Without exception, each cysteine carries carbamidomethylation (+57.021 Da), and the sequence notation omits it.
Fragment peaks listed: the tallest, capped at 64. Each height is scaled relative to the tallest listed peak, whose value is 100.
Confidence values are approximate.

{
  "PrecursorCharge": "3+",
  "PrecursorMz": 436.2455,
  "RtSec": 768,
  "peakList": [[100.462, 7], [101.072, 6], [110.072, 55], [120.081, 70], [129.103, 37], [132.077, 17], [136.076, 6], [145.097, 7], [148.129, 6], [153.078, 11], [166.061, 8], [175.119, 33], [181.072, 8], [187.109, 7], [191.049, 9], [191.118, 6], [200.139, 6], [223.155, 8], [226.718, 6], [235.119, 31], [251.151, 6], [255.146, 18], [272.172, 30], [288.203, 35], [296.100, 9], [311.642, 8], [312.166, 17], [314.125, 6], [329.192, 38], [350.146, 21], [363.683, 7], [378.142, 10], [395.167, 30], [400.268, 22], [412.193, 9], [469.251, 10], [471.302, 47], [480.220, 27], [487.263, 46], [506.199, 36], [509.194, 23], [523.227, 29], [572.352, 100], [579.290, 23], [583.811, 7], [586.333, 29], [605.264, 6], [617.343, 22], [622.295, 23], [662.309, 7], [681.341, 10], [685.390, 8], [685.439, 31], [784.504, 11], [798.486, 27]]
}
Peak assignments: 572.352: y5; 110.072: H immonium; 471.302: y4; 506.199: b4-NH3; 175.119: y1; 685.439: y6; 395.167: b3; 272.172: y2; 523.227: b4; 622.295: b5; 400.268: y3; 255.146: y2-NH3; 784.504: y7; 153.078: a1; 296.100: b2; 181.072: b1; 605.264: b5-NH3; 101.072: Q immonium; 200.139: internal AK
Interpretation: (+43.01)-HDVQVLTAKPR [85%]
Mods: carbamylation on the N-terminus
Molecular formula: C56H95N19O17
Monoisotopic mass: 1305.7153 Da
Mass error: -0.5 ppm
Explained intensity: 45%
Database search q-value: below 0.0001
Protein's organism: Mus musculus
Stretches of unproven order: none

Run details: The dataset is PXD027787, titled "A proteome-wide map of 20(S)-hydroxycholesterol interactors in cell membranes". Species: Mus musculus. The sample: strain: NIH3T3; material: cell lysate; extract: biotinylated 20(S)-hydroxycholesterol probe pulldown. The digest was prepared with trypsin. Fragmentation was carried out by HCD.